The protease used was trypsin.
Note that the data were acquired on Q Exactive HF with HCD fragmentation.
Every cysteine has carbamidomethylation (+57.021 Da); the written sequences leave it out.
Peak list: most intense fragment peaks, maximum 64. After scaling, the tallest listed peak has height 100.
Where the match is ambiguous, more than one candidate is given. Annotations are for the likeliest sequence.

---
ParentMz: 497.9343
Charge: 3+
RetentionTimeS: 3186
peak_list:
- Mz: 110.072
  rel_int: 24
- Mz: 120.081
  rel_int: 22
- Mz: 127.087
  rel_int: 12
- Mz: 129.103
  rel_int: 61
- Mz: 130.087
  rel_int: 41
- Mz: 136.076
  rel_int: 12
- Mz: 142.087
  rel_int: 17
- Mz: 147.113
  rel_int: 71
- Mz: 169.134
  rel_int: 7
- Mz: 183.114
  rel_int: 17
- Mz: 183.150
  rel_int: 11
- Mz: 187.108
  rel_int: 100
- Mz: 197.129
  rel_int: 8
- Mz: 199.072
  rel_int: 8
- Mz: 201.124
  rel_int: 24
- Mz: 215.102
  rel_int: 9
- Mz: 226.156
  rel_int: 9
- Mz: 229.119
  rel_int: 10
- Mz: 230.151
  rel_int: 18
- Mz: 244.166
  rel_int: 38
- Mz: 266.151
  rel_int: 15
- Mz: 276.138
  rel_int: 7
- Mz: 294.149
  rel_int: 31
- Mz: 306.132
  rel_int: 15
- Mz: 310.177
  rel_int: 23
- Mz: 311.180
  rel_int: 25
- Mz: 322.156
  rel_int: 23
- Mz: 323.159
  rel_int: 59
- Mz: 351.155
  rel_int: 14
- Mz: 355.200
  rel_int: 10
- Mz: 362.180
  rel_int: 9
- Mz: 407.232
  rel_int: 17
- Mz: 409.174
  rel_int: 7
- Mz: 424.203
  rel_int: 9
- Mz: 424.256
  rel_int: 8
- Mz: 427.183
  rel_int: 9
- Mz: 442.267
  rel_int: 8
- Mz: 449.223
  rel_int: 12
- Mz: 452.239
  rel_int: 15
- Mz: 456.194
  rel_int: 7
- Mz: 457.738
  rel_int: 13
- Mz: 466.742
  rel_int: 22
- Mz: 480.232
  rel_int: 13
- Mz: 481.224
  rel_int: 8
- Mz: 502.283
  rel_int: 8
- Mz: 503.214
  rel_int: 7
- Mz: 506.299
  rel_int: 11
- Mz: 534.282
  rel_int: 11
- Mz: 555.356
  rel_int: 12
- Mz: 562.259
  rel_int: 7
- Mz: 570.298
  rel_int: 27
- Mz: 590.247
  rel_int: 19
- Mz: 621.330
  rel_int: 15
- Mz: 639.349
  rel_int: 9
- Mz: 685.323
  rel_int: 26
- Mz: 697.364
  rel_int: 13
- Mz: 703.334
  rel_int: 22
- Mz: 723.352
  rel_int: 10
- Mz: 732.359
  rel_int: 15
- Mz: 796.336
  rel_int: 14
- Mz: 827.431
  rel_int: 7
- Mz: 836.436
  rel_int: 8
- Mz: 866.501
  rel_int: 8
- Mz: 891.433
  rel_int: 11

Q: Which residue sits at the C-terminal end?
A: Lysine, i.e. K.

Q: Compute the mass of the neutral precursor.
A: It is 1490.781 Da, since (m/z − 1.00728) × 3 gives that value.

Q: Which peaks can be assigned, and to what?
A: [(147.113, "y_1"), (244.166, "y_2"), (442.267, "y_4"), (555.356, "y_5"), (534.282, "y_9^2"), (639.349, "y_11^2"), (215.102, "b_2"), (129.103, "y_1-H2O"), (130.087, "y_1-NH3"), (226.156, "y_2-H2O"), (424.256, "y_4-H2O"), (866.501, "y_8-CH4SO"), (502.283, "y_9-CH4SO^2"), (294.149, "b_3-H2O"), (407.232, "b_4-H2O"), (187.108, "a_2"), (723.352, "internal PIHM(ox)ID"), (110.072, "Imm-H")]

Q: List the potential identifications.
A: DVPIHM(ox)IDLPTPK (0.99)

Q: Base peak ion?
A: At m/z 187.108: a_2, corresponding to the first 2 residues (DV), charge 1+, minus CO.

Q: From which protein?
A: PDZ and LIM domain protein Zasp (Zasp52, A1ZA47), residues 1013 to 1025.

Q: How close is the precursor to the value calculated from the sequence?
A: The m/z should be 497.9340 in theory, so the error is +0.5 ppm.

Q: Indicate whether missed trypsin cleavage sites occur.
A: There are none.